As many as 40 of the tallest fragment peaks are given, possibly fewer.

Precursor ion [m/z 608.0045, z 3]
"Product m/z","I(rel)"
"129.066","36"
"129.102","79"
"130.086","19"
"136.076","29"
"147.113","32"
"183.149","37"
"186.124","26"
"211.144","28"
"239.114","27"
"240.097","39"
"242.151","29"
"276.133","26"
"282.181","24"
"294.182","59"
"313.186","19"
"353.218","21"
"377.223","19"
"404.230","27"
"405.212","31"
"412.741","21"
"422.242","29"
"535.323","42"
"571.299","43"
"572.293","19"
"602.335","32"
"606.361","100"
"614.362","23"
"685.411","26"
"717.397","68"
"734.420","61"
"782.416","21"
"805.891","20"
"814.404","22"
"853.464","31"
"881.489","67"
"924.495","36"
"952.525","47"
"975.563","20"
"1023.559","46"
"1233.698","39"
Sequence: QQFGKPLAAFQALQFK
Confidence in the match: secure, 99%
Calculated monoisotopic mass: 1820.9937 Da; Mass error: -1.1 ppm; Matched intensity: 83%; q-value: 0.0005
Fragment ions: 606.361 is y5 | 129.102 is y1-H2O | 717.397 is y6-NH3 | 881.489 is y7 | 734.420 is y6 | 294.182 is y2 | 952.525 is y8 | 1023.559 is y9 | 571.299 is b5-H2O | 535.323 is y4 | 1233.698 is y11 | 240.097 is b2-NH3 | 183.149 is internal PL-CO | 924.495 is b9-NH3 | 147.113 is y1 | 602.335 is p-NH3 3+ | 405.212 is y3-NH3 | 853.464 is b8-NH3 | 242.151 is internal LQ | 422.242 is y3 | 211.144 is internal PL | 239.114 is b2-H2O | 404.230 is y3-H2O | 276.133 is internal QF | 186.124 is internal GK | 282.181 is internal PLA | 782.416 is b7-NH3 | 353.218 is internal PLAA | 313.186 is internal QAL | 130.086 is y1-NH3

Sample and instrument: Recorded for this sample: organism: unclassified Chromatiaceae bacterium; strain: isolate SS13; material: cells. The peptides result from digestion with trypsin. Spectra from Q Exactive HF.